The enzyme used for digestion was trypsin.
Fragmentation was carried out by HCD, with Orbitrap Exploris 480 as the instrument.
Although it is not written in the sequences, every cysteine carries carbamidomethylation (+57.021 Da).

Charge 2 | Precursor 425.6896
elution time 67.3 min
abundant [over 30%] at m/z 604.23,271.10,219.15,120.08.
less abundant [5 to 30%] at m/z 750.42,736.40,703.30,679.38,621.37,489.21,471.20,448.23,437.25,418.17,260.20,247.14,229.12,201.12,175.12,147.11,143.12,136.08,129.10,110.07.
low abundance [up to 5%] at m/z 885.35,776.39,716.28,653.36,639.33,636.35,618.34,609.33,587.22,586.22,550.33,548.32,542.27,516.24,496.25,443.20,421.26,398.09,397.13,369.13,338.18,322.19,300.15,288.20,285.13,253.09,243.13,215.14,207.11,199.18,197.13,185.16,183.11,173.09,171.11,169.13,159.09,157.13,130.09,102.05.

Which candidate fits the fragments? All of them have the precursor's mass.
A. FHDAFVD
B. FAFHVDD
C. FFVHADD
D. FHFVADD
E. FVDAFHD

Answer: E (FVDAFHD).

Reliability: 99%
Marked peaks: 110.07 imm(H) | 120.08 imm(F) | 219.15 a2 | 247.14 b2 | 253.09 y2-H2O | 271.10 y2 | 285.13 FH internal | 418.17 y3 | 471.20 y4-H2O | 489.21 y4 | 586.22 y5-H2O | 604.23 y5 | 703.30 y6